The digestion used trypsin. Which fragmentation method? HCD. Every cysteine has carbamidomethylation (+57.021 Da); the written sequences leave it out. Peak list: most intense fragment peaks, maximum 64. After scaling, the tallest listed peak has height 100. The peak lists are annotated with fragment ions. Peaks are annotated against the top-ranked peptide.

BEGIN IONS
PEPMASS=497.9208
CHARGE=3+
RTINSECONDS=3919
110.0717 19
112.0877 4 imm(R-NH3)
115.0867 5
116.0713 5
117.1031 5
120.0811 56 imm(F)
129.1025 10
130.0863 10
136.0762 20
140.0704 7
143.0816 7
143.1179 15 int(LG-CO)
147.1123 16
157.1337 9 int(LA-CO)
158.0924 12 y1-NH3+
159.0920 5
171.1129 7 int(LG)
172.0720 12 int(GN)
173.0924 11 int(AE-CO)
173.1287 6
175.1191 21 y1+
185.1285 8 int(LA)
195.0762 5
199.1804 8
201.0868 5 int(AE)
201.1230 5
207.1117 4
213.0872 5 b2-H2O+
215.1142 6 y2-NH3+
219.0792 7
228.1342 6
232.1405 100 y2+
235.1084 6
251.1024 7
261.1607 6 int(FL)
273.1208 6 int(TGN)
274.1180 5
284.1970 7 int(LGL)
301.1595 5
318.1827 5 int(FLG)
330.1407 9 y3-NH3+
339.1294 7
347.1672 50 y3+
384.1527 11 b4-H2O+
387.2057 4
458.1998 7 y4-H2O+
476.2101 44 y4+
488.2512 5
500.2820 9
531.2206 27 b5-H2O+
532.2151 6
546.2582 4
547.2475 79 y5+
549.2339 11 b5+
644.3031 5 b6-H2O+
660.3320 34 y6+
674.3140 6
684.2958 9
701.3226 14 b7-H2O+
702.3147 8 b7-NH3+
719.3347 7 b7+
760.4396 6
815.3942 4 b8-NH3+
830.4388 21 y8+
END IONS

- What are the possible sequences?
  1. ETGNFLGLLAEN(+0.98)GR: 99%

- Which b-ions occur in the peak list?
  b5 and b7.